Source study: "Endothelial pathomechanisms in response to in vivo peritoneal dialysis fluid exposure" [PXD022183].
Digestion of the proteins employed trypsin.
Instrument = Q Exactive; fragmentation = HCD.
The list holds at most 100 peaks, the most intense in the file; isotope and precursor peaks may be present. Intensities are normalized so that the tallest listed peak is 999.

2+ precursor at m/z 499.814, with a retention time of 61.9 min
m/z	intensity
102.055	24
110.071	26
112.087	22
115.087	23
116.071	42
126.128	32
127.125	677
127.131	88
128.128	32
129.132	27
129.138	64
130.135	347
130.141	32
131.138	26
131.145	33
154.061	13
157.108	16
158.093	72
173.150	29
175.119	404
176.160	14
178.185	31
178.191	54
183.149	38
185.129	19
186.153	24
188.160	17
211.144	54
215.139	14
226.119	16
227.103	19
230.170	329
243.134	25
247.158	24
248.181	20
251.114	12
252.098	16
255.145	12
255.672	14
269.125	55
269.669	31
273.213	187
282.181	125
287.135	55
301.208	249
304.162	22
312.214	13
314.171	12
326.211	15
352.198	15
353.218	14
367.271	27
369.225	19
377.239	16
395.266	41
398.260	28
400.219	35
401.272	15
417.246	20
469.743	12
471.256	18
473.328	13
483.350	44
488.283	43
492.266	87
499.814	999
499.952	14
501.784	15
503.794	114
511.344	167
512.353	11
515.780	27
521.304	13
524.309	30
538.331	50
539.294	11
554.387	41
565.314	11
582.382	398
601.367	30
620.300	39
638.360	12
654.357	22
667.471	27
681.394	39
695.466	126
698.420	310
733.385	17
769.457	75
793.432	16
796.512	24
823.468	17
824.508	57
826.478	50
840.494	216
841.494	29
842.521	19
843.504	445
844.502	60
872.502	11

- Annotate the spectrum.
  - y1+, 175.119
- y2+, 304.162
- y3+, 417.246
- y4+, 488.283
- y5+, 601.367
- y6+, 698.420
- b1+, 301.208
- b2+, 398.260
- b3+, 511.344
- b4+, 582.382
- b5+, 695.466
- b6+, 824.508
- y1-H2O+, 157.108
- y1-NH3+, 158.093
- y2-NH3+, 287.135
- y3-NH3+, 400.219
- y4-NH3+, 471.256
- y6-NH3+, 681.394
- a1+, 273.213
- a3+, 483.350
- a4+, 554.387
- a5+, 667.471
- a6+, 796.512
- p++, 499.814
- PL-CO internal, 183.149
- LA internal, 185.129
- PL internal, 211.144
- LE-CO internal, 215.139
- LE internal, 243.134
- PLA internal, 282.181
- ALE internal, 314.171
- PLAL internal, 395.266
- PLALE internal, 524.309
- immonium E, 102.055
- immonium R-NH3, 112.087
- intact tag, 230.170
- reporter, 126.128
- reporter, 127.125
- reporter, 127.131
- reporter, 128.128
- reporter, 129.132
- reporter, 129.138
- reporter, 130.135
- reporter, 130.141
- reporter, 131.138
- reporter, 131.145

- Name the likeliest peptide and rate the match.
  [+229.1629]-APLALER - 99%